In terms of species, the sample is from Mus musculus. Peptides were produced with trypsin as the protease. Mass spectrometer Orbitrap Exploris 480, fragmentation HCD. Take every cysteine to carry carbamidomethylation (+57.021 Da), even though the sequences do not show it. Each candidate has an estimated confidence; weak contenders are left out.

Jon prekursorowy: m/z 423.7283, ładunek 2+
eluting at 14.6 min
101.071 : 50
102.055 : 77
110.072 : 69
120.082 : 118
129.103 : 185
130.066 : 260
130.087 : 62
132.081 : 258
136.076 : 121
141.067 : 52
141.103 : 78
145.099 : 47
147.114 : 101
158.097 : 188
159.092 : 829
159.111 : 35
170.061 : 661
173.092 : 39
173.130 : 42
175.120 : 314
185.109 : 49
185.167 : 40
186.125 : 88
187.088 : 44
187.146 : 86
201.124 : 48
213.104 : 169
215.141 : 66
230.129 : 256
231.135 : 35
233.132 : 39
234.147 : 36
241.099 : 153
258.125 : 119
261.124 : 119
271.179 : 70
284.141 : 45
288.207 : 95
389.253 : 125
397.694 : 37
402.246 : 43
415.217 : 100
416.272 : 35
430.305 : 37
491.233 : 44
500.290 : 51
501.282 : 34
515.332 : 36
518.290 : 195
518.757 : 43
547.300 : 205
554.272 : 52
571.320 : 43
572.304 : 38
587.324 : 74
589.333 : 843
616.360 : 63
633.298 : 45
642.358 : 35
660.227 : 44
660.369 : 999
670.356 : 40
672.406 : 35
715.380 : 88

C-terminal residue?
It is arginine (R).

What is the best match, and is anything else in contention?
* WAAQ[+0.9840]TIR (near certain, 99%)

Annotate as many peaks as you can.
imm. W	159.092
y_1	175.120
internal TI-CO	187.146
internal TI	215.141
a_2	230.129
a_2 isotope	231.135
b_2	258.125
y_2-NH3	271.179
y_2	288.207
y_3	389.253
p-NH3++	415.217
y_4-H2O	500.290
y_4	518.290
y_5-H2O	571.320
y_5-NH3	572.304
y_5	589.333
y_6-H2O	642.358
y_6	660.369

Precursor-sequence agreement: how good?
That is an error of +2.9 ppm, since the calculated m/z is 423.7271.

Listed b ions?
b2.

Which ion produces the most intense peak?
Identity of m/z 660.369: y_6 - the last 6 residues (AAQTIR), charge 1+.